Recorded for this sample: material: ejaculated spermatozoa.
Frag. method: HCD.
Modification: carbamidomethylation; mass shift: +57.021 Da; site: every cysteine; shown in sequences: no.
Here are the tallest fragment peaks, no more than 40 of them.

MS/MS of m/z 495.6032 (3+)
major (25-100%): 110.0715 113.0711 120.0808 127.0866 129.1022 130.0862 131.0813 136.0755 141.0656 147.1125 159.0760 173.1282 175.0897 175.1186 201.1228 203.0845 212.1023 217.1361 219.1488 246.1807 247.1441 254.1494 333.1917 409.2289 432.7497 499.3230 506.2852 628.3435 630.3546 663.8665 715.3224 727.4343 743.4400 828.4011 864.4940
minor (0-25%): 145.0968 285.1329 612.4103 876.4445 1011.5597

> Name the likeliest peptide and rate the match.
1) GTAMIFHDIPGVVK, 99%

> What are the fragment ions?
| m/z | ion |
|---|---|
| 110.0715 | H immonium |
| 120.0808 | F immonium |
| 129.1022 | y(1)-H2O |
| 130.0862 | y(1)-NH3 |
| 131.0813 | a(2) |
| 141.0656 | b(2)-H2O |
| 147.1125 | y(1) |
| 159.0760 | b(2) |
| 173.1282 | y(3)^2 |
| 175.0897 | int AM-CO |
| 203.0845 | int AM |
| 212.1023 | b(3)-H2O |
| 246.1807 | y(2) |
| 254.1494 | int PGV |
| 285.1329 | int FH |
| 432.7497 | y(8)^2 |
| 499.3230 | y(5) |
| 506.2852 | y(9)^2 |
| 612.4103 | y(6) |
| 628.3435 | y(11)^2 |
| 663.8665 | y(12)^2 |
| 727.4343 | y(7) |
| 864.4940 | y(8) |
| 1011.5597 | y(9) |

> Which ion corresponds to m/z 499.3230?
m/z 499.3230 is identified as y(5), representing the last 5 residues (PGVVK), charge 1+.

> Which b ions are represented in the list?
b2.